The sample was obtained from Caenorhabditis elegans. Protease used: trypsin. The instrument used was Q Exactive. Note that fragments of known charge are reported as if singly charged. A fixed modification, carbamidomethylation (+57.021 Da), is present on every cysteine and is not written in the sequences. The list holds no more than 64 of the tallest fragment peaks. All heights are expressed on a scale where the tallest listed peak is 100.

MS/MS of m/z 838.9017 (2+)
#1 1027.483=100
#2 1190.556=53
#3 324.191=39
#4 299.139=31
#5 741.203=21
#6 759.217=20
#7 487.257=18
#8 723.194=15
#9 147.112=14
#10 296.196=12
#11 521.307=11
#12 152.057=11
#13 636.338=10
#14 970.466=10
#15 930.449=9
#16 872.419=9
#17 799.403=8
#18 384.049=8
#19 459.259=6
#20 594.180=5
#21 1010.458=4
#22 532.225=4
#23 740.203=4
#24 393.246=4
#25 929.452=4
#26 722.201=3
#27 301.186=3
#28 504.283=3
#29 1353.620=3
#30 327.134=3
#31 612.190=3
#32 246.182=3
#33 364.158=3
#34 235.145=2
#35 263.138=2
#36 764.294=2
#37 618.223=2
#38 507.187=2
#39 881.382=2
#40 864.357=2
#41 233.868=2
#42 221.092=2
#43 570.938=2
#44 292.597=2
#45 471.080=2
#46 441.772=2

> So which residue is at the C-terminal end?
Lysine, K.

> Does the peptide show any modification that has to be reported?
Yes, as follows: cyclisation to pyroglutamate on the N-terminus.

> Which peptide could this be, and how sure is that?
[-17.0265]-QLVYYGGNYDQFVK (99%)

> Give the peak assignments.
  147.11 y1
  221.09 YG internal
  235.15 VY-CO internal
  246.18 y2
  263.14 VY internal
  296.20 a3
  299.14 YY-CO internal
  324.19 b3
  327.13 YY internal
  393.25 y3
  459.26 a4
  487.26 b4
  504.28 y4-NH3
  521.31 y4
  636.34 y5
  799.40 y6
  970.47 y8
  1010.46 y9-NH3
  1027.48 y9
  1190.56 y10
  1353.62 y11

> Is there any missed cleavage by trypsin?
Zero.

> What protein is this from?
ABC transporter domain-containing protein (abcf-2, G5EFG4), residues 300 to 313; the same sequence is also encoded elsewhere (other genes: 1).

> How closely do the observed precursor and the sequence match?
Theoretical m/z 838.9014; mass error +0.4 ppm.

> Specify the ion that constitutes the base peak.
Peak m/z 1027.483 -> y9: the last 9 residues (GGNYDQFVK), charge 1+.